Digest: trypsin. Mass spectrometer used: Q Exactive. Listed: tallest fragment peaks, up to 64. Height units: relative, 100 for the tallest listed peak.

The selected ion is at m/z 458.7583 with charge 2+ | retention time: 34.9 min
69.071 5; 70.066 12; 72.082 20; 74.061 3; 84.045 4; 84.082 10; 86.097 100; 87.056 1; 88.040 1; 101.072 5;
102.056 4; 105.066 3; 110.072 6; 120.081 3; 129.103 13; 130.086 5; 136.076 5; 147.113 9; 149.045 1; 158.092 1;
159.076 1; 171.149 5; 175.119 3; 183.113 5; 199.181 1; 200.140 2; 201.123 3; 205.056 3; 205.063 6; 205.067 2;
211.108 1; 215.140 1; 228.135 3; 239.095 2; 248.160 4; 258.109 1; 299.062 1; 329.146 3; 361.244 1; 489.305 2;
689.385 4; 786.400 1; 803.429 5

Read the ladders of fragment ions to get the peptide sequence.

The precursor sits at m/z 458.7583 with charge 2+, so the neutral mass is 915.502 Da.

y-ion ladder, read starting at the C-terminus, from H2O plus a proton (19.018):
y1 147.113: +128.095 = K
y2 248.160: +101.047 = T
y3 361.244: +113.084 = L/I
y4 489.305: +128.061 = Q
y6 689.385: +200.080 = possibly A + E (order not shown)
y7 803.429: +114.044 = N
Remainder from the last y ion to MH+: 113.08 = L/I

These steps get as far as LN{200.080}QLTK, leaving the gaps open. Mass does not tell L from I, so L stands for either.

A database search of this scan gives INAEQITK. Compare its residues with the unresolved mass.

200.080 = AE (calculated 200.080)
Total: 915.503 Da calculated, 915.502 Da from the precursor.

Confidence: 0.99
Ion assignments: 86.10 is Imm-L/I, 129.10 is y1-18, 84.08 is Imm-K-17, 147.11 is y1, 130.09 is y1-17, 101.07 is Imm-Q, 803.43 is y7, 689.39 is y6, 84.05 is Imm-E-18, 102.06 is Imm-E, 248.16 is y2, 228.14 is b2, 74.06 is Imm-T, 329.15 is int(AEQ), 200.14 is a2, 489.31 is y4, 258.11 is int(EQ), 87.06 is Imm-N, 786.40 is y7-17, 211.11 is b2-17, 361.24 is y3, 215.14 is int(IT)